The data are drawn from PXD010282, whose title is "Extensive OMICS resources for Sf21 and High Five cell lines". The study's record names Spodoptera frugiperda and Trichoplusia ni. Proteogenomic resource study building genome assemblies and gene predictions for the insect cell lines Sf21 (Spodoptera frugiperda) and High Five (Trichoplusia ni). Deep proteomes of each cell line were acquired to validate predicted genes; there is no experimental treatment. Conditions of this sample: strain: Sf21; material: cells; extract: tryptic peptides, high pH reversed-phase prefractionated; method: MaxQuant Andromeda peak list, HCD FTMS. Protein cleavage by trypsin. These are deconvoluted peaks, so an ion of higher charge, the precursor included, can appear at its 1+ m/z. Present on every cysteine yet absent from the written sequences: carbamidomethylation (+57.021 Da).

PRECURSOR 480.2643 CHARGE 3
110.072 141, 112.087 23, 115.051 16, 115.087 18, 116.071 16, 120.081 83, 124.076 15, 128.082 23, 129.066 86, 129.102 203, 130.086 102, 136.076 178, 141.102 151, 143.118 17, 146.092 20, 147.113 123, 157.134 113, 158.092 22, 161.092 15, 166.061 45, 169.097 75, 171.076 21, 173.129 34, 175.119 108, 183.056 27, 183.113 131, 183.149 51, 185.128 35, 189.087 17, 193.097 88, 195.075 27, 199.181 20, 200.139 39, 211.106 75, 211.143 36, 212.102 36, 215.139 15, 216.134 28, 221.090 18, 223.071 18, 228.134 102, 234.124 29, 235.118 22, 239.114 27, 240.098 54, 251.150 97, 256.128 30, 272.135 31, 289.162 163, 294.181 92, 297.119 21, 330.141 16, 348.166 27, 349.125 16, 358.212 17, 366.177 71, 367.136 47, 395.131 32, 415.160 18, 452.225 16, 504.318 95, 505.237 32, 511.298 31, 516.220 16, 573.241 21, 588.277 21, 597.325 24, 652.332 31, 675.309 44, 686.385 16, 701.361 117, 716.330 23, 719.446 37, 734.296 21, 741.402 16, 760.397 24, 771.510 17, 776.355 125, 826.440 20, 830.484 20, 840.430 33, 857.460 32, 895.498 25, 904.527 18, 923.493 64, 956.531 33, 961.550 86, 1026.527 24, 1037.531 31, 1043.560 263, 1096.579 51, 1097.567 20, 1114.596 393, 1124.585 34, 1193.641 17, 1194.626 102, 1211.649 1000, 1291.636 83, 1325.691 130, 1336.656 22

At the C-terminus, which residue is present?
Arginine, i.e. R.

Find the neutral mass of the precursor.
Taking the proton mass 1.00728 off the m/z and then multiplying by 3 gives 1437.771 Da.

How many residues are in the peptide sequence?
Number of residues: 13.

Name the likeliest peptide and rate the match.
INPASVRPVSENR
Certainty: 99%

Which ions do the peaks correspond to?
  112.087 immonium R-NH3
  141.102 PA-CO internal
  158.092 y1-NH3
  169.097 PA internal
  175.119 y1
  200.139 a2
  211.106 b2-NH3
  212.102 NP internal
  228.134 b2
  256.128 PAS internal
  272.135 y2-NH3
  289.162 y2
  505.237 y4
  511.298 b10^2
  597.325 y11-H2O^2
  701.361 y6
  840.430 y7-NH3
  857.460 y7
  956.531 y8
  1026.527 y9-NH3
  1043.560 y9
  1096.579 y10-H2O
  1097.567 y10-NH3
  1114.596 y10
  1193.641 y11-H2O
  1194.626 y11-NH3
  1211.649 y11
  1325.691 y12

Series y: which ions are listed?
y1, y2, y4, y6, y7, y8, y9, y10, y11 and y12.

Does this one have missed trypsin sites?
None.

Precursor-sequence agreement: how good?
The error is +1.6 ppm, given a calculated m/z of 480.2636.